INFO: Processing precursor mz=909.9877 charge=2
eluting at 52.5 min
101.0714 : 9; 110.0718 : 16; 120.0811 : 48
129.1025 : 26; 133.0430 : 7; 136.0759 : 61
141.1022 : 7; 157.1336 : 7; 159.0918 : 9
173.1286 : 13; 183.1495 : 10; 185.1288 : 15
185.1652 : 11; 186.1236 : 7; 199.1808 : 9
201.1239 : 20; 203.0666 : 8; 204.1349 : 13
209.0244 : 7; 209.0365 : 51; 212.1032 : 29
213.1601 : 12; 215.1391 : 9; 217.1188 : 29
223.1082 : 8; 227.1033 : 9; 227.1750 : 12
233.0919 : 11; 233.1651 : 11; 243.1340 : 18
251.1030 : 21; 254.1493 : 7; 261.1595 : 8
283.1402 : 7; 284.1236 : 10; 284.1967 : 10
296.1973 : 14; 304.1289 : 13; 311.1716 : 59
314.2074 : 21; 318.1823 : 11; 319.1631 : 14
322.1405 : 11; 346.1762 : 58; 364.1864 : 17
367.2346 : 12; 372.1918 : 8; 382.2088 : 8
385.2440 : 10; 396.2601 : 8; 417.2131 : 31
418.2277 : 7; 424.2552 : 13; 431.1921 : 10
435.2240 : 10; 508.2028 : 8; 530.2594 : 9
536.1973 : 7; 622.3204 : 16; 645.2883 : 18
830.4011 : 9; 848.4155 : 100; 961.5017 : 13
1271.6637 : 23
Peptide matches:
* YSILAPNVIPEGFVDGK	0.95
Modified residues: none
Molecular formula: C85H131N19O25
Precursor mass error: +2.5 ppm
Bond coverage: 9 of 16
Neutral mass: 1817.961 Da
Order taken from the database: Y1-S2, L4-A5, P6-V8, P10-E11, G12-F13, G16-K17
Interpreted peaks:
  204.1349 y2
  319.1631 y3
  418.2277 y4
  622.3204 y6
  848.4155 y8
  961.5017 y9
  1271.6637 y12
  251.1030 b2
  364.1864 b3
  129.1025 y1-H2O
  186.1236 y2-H2O
  830.4011 y8-H2O
  233.0919 b2-H2O
  346.1762 b3-H2O
  223.1082 a2
  283.1402 internal APN
  284.1236 internal PEG
  296.1973 internal SIL-H2O
  311.1716 internal PNV
  314.2074 internal SIL
  382.2088 internal APNV
  385.2440 internal SILA
  424.2552 internal PNVI
  431.1921 internal PEGF
  530.2594 internal PEGFV
  645.2883 internal PEGFVD
  120.0811 immonium F
  136.0759 immonium Y

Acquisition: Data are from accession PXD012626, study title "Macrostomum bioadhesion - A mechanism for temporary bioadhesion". Organism: Macrostomum lignano. Recorded for this sample: strain: DV1. Digestion: trypsin. The mass spectrometer used was Q Exactive, with HCD as the fragmentation method.